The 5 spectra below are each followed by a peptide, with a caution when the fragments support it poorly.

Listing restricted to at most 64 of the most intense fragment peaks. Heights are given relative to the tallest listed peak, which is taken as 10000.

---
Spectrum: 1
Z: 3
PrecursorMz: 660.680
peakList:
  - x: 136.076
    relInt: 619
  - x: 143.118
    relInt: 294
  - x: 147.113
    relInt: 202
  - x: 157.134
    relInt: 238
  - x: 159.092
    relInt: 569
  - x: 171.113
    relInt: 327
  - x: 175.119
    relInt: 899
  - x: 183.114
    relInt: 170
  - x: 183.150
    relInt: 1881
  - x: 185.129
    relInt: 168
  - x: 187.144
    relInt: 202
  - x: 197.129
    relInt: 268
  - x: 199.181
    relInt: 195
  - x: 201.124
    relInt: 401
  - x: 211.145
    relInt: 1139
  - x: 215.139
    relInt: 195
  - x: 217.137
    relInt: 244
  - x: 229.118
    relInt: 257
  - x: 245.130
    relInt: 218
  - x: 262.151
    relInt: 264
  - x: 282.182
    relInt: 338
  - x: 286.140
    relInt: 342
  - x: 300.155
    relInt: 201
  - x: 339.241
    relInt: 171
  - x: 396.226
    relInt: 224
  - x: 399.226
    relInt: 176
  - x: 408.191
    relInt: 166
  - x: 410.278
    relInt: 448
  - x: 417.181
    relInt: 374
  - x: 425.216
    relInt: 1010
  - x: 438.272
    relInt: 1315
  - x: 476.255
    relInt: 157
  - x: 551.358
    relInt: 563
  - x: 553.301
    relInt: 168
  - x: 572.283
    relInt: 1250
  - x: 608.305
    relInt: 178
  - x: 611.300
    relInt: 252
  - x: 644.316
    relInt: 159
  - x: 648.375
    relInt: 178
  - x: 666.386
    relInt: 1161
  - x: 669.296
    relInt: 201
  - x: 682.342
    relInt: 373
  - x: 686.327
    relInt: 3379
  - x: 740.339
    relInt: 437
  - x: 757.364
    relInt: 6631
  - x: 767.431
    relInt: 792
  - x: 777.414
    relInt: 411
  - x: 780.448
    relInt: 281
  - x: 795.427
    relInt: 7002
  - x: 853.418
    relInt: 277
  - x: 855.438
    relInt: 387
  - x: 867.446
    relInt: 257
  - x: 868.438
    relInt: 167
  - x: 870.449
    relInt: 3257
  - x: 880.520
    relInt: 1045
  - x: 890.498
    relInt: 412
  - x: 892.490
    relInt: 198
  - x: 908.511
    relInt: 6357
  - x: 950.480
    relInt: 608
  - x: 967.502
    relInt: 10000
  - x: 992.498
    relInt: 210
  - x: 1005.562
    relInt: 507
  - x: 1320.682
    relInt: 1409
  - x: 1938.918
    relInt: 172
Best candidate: LAM[+57.0215]VALDELPLANFYSR (0.20) or LAMVALDE[+57.0215]LPLANFYSR (0.20) or [+57.0215]-LAMVALDELPLANFYSR (0.20) or LAMVALD[+57.0215]ELPLANFYSR (0.10) or other (0.30)
Too few site-determining ions to place the modification firmly.
What each peak is for the first candidate: immonium Y 136.076, int VA-CO 143.118, a2 157.134, int VA 171.113, y1 175.119, int LP-CO 183.150, b2 185.129, int LD-CO 201.124, int LP 211.145, int LD 229.118, y2 262.151, int PLA 282.182, int ALD 300.155, int PLAN 396.226, int VALD 399.226, y3-NH3 408.191, y3 425.216, y4 572.283, y5-NH3 669.296, y5 686.327, y6-NH3 740.339, y6 757.364, y14-H2O²⁺ 795.427, y7-NH3 853.418, y7 870.449, y8-NH3 950.480, y8 967.502

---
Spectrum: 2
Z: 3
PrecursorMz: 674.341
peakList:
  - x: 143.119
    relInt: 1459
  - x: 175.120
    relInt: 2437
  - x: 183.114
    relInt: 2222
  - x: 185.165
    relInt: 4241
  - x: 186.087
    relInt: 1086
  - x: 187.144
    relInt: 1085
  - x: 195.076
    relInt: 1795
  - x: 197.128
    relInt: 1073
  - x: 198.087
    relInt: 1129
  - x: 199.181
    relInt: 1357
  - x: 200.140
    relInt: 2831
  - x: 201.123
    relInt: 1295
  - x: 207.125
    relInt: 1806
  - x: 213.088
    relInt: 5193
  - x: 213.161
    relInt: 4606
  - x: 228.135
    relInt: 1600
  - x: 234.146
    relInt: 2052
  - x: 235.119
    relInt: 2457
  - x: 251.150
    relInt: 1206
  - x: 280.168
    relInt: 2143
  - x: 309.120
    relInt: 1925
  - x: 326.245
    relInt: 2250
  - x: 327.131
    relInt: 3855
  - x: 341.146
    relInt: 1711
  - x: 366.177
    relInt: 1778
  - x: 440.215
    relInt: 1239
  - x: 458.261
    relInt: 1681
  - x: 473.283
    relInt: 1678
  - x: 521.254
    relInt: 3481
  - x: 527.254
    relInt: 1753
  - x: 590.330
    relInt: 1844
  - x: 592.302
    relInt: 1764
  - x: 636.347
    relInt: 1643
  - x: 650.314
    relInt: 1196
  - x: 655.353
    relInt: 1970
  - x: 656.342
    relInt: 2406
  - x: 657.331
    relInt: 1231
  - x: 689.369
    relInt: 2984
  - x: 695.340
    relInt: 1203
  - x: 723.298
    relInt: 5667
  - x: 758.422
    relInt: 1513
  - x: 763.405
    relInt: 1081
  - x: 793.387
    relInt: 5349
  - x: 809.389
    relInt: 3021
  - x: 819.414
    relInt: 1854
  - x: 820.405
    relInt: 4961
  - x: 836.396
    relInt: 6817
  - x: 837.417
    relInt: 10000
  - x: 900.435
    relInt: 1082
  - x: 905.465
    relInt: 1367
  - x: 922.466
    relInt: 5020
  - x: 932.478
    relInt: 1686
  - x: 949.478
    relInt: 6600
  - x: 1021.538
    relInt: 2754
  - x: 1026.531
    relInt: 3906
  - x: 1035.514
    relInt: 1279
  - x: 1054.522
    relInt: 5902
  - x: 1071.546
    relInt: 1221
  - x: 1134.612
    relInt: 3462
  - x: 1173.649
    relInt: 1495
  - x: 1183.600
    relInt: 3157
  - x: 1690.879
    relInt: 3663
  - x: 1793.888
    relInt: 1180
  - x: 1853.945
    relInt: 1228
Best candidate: QVLDHLMPHLLSDVC[+57.0215]SR at M+1 (0.90)
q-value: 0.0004
What each peak is: y1 175.120, a2 200.140, b2 228.135, int LDH 366.177, y4 521.254, y10²⁺ 592.302, b6-NH3 689.369, b7-H2O 819.414, b7-NH3 820.405, y7 836.396, y8 949.478, b9-NH3 1054.522, b9 1071.546, y10 1183.600

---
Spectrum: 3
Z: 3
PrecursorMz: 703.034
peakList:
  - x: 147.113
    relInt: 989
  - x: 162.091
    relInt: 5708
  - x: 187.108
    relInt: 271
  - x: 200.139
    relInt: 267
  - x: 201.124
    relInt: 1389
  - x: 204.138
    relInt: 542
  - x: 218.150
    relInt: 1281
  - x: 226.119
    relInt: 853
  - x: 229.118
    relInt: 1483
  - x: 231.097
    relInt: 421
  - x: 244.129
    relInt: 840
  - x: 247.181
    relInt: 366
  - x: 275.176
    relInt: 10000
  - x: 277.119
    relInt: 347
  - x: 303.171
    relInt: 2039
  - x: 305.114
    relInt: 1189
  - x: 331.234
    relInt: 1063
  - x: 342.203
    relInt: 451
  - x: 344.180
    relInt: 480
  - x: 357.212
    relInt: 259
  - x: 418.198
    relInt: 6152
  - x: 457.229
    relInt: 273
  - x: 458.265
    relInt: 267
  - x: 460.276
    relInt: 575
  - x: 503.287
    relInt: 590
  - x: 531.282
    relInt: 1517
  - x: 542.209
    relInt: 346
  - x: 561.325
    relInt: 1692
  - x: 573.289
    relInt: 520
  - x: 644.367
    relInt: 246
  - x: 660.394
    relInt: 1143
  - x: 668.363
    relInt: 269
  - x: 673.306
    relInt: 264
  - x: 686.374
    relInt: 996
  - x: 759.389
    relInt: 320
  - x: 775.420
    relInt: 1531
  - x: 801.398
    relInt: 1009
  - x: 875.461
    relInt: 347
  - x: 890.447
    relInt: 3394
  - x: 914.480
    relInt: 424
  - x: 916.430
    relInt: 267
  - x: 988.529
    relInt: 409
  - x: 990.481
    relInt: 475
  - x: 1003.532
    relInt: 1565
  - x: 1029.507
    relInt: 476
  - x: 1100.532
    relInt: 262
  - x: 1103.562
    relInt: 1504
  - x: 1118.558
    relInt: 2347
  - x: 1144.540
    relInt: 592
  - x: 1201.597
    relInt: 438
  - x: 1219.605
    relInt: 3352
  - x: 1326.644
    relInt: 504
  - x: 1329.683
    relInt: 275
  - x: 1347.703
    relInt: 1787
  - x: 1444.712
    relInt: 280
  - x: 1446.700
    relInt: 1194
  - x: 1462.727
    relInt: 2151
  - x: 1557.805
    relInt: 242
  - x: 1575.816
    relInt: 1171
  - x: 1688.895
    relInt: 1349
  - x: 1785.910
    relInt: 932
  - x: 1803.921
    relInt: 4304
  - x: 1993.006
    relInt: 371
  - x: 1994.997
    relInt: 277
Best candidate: LNEFRKNNESVDLSLEAK at M+1 (0.90)
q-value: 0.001; Protein's organism: Enterobacter cloacae
What each peak is: y1 147.113, a2 200.139, y2-NH3 201.124, y2 218.150, y4 460.276, b9²⁺ 573.289, y6 660.394, y7 775.420, y15²⁺ 875.461, b12 1446.700, y17 1993.006

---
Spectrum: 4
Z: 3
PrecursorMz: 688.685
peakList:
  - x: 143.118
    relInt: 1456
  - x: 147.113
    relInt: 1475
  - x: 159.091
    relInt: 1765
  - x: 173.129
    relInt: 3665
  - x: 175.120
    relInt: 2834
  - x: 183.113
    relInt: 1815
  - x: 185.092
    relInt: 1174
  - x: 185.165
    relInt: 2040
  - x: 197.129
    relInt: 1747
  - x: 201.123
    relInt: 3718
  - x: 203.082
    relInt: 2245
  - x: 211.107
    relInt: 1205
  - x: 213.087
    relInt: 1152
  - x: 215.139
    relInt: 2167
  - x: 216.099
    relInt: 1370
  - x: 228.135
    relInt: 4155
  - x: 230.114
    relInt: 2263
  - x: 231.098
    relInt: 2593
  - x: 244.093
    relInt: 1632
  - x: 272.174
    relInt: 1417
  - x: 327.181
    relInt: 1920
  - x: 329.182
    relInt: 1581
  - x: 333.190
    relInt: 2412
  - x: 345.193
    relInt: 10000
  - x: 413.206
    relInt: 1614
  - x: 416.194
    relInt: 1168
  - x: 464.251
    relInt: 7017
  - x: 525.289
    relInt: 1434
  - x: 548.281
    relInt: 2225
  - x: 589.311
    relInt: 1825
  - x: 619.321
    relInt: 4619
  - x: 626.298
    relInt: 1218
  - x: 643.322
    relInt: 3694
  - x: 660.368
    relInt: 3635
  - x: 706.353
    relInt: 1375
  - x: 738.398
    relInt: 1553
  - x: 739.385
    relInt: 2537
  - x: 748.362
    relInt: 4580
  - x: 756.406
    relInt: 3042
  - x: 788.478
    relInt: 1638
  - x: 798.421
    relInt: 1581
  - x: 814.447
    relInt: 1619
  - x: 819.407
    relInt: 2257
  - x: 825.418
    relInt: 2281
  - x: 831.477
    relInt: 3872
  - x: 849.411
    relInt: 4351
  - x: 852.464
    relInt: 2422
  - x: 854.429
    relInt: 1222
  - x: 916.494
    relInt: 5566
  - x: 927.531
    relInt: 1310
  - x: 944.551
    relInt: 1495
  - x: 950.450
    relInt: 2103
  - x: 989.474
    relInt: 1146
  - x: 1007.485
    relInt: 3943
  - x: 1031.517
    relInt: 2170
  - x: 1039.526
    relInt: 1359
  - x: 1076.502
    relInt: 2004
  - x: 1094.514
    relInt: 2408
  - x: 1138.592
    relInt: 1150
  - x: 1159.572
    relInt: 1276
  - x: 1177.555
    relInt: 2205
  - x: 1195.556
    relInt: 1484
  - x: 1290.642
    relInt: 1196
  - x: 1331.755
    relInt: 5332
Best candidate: INTQWLLTSGTTEANTWK (0.75) or other (0.25)
What each peak is: y1 147.113, immonium W 159.091, b2-NH3 211.107, b2 228.135, b3 329.182, y2 333.190, int TQW 416.194, y4 548.281, y5 619.321, b5-NH3 626.298, b5 643.322, b6-H2O 738.398, b6-NH3 739.385, y6 748.362, b6 756.406, y7 849.411, b7-NH3 852.464, y8 950.450, y9-H2O 989.474, y9 1007.485, y10-H2O 1076.502, y10 1094.514, y11-H2O 1177.555, y11 1195.556, y12-H2O 1290.642

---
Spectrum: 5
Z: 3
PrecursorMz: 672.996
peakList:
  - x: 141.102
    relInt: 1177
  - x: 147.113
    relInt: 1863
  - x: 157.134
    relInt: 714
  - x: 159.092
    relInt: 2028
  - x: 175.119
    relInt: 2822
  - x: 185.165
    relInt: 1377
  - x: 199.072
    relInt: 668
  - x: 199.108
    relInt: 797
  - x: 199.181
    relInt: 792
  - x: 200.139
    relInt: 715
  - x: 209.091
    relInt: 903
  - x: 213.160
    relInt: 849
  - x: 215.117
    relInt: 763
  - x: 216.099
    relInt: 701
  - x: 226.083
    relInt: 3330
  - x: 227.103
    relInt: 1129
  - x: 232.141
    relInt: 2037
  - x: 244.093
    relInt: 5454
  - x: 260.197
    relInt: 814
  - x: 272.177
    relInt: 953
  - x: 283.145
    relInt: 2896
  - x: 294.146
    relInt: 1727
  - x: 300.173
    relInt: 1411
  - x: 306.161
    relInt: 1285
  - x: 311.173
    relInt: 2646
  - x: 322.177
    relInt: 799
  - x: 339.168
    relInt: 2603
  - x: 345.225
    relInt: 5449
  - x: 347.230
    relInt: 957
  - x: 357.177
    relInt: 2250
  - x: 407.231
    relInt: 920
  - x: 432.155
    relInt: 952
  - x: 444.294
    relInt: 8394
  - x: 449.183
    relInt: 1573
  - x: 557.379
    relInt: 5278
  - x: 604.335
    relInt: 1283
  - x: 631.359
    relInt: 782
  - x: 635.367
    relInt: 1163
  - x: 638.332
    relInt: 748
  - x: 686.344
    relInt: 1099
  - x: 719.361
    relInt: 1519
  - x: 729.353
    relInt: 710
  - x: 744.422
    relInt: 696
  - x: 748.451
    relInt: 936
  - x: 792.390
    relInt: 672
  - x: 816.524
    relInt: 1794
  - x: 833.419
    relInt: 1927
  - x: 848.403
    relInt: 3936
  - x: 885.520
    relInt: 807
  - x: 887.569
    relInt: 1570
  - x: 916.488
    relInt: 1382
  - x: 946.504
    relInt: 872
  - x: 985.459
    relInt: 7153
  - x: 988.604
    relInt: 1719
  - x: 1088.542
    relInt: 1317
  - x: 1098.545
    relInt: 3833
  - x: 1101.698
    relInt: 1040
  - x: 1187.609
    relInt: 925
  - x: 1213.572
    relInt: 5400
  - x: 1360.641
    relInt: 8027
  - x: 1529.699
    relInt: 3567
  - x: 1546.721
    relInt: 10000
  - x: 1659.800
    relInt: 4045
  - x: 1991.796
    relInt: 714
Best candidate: ENIIWFDLHEDEQSLK at M+1 (0.99)
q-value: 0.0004
What each peak is: y1 147.113, immonium W 159.092, a2 216.099, b2-H2O 226.083, b2 244.093, y2 260.197, int IW-CO 272.177, int IW 300.173, b3-H2O 339.168, y3 347.230, b3 357.177, int WFD 449.183, y5 604.335, b5-H2O 638.332, y6 719.361, y7 848.403, y8 985.459, y9 1098.545, y10 1213.572, y11 1360.641, y12-NH3 1529.699, y12 1546.721, y13 1659.800

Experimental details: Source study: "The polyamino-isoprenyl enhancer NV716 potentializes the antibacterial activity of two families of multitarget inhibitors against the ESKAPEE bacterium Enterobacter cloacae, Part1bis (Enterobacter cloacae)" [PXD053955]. Sample origin: Enterobacter cloacae. Enzyme used for proteolysis: trypsin. The spectra were recorded on Q Exactive Plus. These are deconvoluted peaks, so an ion of higher charge, the precursor included, can appear at its 1+ m/z.